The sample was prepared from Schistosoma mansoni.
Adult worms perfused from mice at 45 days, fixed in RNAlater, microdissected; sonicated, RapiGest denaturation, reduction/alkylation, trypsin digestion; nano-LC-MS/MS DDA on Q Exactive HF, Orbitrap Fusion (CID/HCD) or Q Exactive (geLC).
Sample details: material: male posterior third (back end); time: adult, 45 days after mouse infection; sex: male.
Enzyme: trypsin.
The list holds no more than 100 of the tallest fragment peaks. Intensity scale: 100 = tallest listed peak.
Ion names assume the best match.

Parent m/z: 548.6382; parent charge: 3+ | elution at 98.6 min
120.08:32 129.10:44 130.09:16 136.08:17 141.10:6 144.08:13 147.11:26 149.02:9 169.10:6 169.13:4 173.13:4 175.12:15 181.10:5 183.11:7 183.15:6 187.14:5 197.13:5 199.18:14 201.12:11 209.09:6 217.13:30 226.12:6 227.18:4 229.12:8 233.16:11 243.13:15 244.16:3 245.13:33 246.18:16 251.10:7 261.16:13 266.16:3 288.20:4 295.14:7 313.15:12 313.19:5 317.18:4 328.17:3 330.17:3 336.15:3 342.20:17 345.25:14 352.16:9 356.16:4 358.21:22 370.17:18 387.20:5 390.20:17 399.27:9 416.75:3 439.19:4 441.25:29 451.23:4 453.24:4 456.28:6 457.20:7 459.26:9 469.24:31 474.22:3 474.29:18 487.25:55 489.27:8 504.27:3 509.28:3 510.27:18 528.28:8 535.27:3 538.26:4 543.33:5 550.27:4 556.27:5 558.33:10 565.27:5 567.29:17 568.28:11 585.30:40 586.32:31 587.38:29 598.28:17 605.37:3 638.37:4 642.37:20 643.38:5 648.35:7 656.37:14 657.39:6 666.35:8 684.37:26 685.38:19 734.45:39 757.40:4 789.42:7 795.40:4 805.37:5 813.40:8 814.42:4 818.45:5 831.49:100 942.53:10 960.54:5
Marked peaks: 831.49 -> y7; 487.25 -> internal EPFL; 129.10 -> y1-H2O; 585.30 -> b7; 734.45 -> y6; 120.08 -> imm. F; 469.24 -> internal PAGSGV; 586.32 -> internal PFLEV; 441.25 -> b5; 684.37 -> b8; 147.11 -> y1; 358.21 -> internal PFL; 474.29 -> y4; 370.17 -> internal PAGSG; 510.27 -> b6-H2O; 567.29 -> b7-H2O; 390.20 -> internal FLE; 342.20 -> internal LEV; 246.18 -> y2; 130.09 -> y1-NH3; 656.37 -> a8; 345.25 -> y3; 313.15 -> internal SPAG; 568.28 -> b7-NH3; 942.53 -> y8-H2O; 489.27 -> internal FLEV; 813.40 -> b9; 528.28 -> b6; 666.35 -> y13++; 226.12 -> internal PAG; 456.28 -> y4-H2O; 960.54 -> y8; 313.19 -> b3; 173.13 -> y3++; 795.40 -> b9-H2O
Best hit: KSPAGSGVEPFLEVVK
Confidence in the match: 99%
Alternative assignments: none
Modifications: none; Calculated monoisotopic mass: 1642.8930 Da; Precursor error: -0.2 ppm; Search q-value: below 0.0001; Precursor neutral mass: 1642.893 Da; Stretches of unproven order: K1-P3, A4-G5, F11-L12